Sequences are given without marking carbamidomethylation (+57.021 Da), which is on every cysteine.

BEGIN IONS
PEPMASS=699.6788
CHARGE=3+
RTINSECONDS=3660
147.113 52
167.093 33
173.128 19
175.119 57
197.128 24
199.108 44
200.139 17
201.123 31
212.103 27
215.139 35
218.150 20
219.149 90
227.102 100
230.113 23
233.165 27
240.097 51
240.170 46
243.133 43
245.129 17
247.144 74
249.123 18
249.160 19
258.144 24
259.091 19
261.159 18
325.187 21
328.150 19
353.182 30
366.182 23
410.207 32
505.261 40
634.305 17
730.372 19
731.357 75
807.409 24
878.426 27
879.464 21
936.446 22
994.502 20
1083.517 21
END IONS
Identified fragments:
147.113 y1 +K
505.261 y4 +TQE
634.305 y5 +E
731.357 y6 +P
366.182 y6²⁺
878.426 y7 +F
247.144 b2 +VF
410.207 b3 +Y
258.144 y2-H2O
219.149 a2
328.150 int. PET
Rank 1: VFYLGGNPEIEFPETQEK
ID confidence: probable, 90%
Formula: C97H141N21O31 | Theoretical neutral mass: 2096.0102 Da | Error: +2.1 ppm | Matched intensity: 35% | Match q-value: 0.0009 | Neutral mass: 2096.015 Da | Residues the ladder does not order: V1-F2, L4-E11, T15-E17

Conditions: enzyme=trypsin. The fragments were produced by HCD.